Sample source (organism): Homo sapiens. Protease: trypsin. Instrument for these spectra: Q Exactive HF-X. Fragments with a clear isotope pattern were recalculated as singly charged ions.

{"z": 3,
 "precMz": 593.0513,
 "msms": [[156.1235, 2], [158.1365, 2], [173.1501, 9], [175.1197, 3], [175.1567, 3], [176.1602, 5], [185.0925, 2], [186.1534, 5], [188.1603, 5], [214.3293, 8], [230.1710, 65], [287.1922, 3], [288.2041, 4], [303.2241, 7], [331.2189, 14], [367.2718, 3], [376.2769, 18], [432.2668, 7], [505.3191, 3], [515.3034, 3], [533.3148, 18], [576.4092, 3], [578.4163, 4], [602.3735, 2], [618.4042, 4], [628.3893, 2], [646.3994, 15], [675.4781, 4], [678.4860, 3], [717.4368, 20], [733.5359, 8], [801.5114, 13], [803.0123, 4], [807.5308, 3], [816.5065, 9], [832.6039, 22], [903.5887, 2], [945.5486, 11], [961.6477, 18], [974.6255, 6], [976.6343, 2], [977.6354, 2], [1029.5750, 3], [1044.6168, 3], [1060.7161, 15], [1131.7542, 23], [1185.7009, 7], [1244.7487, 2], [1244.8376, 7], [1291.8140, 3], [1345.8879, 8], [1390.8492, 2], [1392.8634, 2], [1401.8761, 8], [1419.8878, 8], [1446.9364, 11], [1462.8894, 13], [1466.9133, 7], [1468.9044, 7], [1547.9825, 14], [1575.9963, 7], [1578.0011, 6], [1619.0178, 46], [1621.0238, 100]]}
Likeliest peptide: (tmt)-TTTIAVEVK(tmt)K(tmt)
ID confidence: 99%
Elemental formula: C72[13C]12H148N15[15N]3O22
Theoretical neutral mass: 1776.1329 Da
Precursor error: -0.5 ppm
Matched intensity: 50%
Backbone bonds with an ion: 9 of 9
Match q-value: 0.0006
Protein match: Vigilin (HDLBP, Q00341)
Residues: 295-304
Organism: Homo sapiens
Observed mass: 1776.132 Da
Order not shown by the fragments: none
Interpreted peaks: 230.17 (intact tag), 303.22 (a1), 331.22 (b1), 367.27 (y2²⁺), 376.28 (y1), 432.27 (b2), 505.32 (a3), 515.30 (b3-H2O), 533.31 (b3), 618.40 (a4), 628.39 (b4-H2O), 646.40 (b4), 717.44 (b5), 733.54 (y2), 816.51 (b6), 832.60 (y3), 945.55 (b7), 961.65 (y4), 1044.62 (b8), 1060.72 (y5), 1131.75 (y6), 1244.84 (y7), 1345.89 (y8), 1401.88 (b9), 1446.94 (y9)